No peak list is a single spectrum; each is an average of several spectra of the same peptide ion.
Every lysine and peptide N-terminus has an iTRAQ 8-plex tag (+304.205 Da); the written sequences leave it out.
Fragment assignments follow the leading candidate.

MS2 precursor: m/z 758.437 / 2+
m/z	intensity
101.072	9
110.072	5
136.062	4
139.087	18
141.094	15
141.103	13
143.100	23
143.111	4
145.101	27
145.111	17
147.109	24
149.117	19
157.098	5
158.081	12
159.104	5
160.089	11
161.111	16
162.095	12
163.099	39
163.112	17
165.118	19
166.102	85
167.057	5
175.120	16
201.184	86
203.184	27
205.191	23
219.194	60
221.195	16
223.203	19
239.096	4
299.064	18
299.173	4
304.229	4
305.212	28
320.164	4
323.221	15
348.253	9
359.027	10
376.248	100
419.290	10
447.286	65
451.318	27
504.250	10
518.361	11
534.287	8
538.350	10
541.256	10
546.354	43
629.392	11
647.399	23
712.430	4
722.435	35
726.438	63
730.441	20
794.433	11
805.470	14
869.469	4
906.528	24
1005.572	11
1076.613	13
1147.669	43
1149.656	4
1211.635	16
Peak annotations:
m/z 305.212: whole tag
m/z 348.253: a1
m/z 376.248: b1
m/z 419.290: a2
m/z 447.286: b2
m/z 451.318: y1
m/z 518.361: a3
m/z 538.350: y2
m/z 546.354: b3
m/z 629.392: b4-H2O
m/z 647.399: b4
m/z 722.435: y4
m/z 726.438: parent-CH4SO^2
m/z 730.441: b5-CH4SO
m/z 794.433: b5
m/z 805.470: y5-CH4SO
m/z 869.469: y5
m/z 906.528: y6-CH4SO
m/z 1005.572: y7-CH4SO
m/z 1076.613: y8-CH4SO
Candidates:
  AAVTM(ox)PSSK - firm, 99%
PTMs: oxidation on M5
Chemical formula: C51[13C]14H114N16[15N]2O20S
Calculated mass: 1514.8588 Da
Protein: Small ribosomal subunit protein uS8 (rpsH, P0A7W7)
Position in protein: 23-31
Residues the ladder does not order: P6-S7

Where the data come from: The sample was taken from Escherichia coli. Dissociation method: HCD.